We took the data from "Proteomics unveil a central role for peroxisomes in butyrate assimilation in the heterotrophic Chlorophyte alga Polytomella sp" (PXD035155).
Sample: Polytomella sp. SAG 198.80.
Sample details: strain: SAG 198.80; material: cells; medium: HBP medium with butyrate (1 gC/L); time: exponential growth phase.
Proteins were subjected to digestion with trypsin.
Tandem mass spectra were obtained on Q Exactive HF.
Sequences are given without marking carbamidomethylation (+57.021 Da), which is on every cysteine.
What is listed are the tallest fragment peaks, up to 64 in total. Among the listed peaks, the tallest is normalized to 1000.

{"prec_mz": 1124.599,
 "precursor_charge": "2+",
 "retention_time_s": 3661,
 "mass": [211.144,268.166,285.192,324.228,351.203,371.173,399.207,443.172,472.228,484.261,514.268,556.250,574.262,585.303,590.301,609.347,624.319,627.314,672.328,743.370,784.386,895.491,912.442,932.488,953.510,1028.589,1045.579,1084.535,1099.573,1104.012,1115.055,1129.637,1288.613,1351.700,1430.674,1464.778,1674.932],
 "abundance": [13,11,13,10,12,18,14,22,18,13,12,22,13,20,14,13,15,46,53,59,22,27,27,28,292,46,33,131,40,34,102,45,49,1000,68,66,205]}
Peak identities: internal PI = 211.144, internal LPG = 268.166, internal PIL = 324.228, y3 = 351.203, internal CPI = 371.173, internal PGIM = 399.207, b6-18 = 556.250, b6 = 574.262, y5 = 585.303, y6 = 672.328, y7 = 743.370, y9 = 953.510, y10 = 1084.535, y13 = 1351.700, y14 = 1464.778, y16 = 1674.932
Candidates, best first:
  AAGITCPILPGIMPIASYAGFK: 0.90
Formula: C104H166N24O27S2; Explained intensity: 74%; Bonds covered: 9 of 21; Protein: MTHFR SAM-binding regulatory domain-containing protein (PPAR00522_LOCUS14581, A0A7S0YJX9); Residues: 210-231; Measured neutral mass: 2247.183 Da